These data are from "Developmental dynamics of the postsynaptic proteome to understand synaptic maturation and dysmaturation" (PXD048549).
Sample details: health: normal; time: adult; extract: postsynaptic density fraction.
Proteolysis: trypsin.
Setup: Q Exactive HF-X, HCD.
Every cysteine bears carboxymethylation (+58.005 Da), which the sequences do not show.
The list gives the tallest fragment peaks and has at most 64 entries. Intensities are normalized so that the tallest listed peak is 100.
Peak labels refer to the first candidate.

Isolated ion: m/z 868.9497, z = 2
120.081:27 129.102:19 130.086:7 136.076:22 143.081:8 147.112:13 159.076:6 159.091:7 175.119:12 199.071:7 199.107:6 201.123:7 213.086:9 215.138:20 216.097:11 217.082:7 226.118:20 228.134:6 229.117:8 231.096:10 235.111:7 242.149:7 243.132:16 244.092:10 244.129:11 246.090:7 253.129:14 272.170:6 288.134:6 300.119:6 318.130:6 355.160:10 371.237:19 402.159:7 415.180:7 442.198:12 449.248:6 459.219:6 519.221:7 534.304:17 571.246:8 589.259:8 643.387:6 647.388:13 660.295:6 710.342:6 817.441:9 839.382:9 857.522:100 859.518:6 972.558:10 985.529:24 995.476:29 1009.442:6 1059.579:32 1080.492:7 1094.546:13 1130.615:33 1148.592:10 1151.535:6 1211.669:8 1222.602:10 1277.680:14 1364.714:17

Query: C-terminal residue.
That is valine (V).

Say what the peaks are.
120.081: imm(F)
136.076: imm(Y)
143.081: b2
159.076: int(AS)
199.071: int(ES-H2O)
213.086: int(DP)
215.138: y2
217.082: int(ES)
226.118: b3-H2O
231.096: int(TE)
244.129: b3
300.119: int(SDP)
318.130: int(TES)
355.160: b4-H2O
371.237: y3
442.198: b5-H2O
534.304: y4
589.259: b6-H2O
643.387: int(PILYR)
647.388: y5
660.295: b7-H2O
857.522: y7
972.558: y8
1059.579: y9
1130.615: y10
1277.680: y11
1364.714: y12

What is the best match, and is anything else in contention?
  AATESFASDPILYRPV [99%]

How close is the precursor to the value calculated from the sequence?
+3.9 ppm, based on a calculated m/z of 868.9463.

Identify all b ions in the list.
b2 and b3.

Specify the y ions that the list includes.
y2, y3, y4, y5, y7, y8, y9, y10, y11 and y12.

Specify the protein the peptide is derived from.
Pyruvate kinase (F6QF99, Callithrix jacchus), residues 93 to 108; it is shared, with other genes numbering 3.